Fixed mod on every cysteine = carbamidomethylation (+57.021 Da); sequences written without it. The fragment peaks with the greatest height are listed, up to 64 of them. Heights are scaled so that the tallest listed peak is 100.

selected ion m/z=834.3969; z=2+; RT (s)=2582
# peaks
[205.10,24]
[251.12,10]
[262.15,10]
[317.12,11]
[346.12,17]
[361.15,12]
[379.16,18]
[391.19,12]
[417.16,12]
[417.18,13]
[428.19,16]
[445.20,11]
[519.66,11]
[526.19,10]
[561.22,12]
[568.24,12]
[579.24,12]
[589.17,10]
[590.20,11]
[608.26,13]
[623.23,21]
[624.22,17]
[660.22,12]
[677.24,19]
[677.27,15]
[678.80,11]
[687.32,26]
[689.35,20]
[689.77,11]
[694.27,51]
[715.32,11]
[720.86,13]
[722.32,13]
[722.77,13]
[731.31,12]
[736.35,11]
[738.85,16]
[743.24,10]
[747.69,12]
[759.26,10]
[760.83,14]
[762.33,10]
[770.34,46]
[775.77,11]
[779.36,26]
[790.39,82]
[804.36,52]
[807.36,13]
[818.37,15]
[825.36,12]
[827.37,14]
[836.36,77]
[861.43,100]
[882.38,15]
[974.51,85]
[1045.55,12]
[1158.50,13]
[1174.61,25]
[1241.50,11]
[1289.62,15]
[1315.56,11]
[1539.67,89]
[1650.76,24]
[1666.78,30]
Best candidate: NYTDEAIATDNEAIK (confidence 0.99)
Modifications: none
Intensity explained: 40%
Cleavages seen: 7 of 14
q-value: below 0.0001
Stretches of unproven order: N1-T3, D10-K15
Ions assigned:
689.35  y6
790.39  y7
861.43  y8
974.51  y9
1045.55  y10
1174.61  y11
1289.62  y12
379.16  b3
623.23  b5
694.27  b6
807.36  b7
687.32  y13-NH3^2+
361.15  b3-H2O
677.24  b6-NH3
779.36  a7
346.12  internal TDE
417.16  internal TDEA

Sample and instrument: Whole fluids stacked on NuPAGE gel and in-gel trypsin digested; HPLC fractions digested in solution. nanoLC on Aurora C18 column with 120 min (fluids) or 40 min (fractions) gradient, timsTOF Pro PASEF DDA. The sample was digested using trypsin. Acquisition instrument: timsTOF Pro.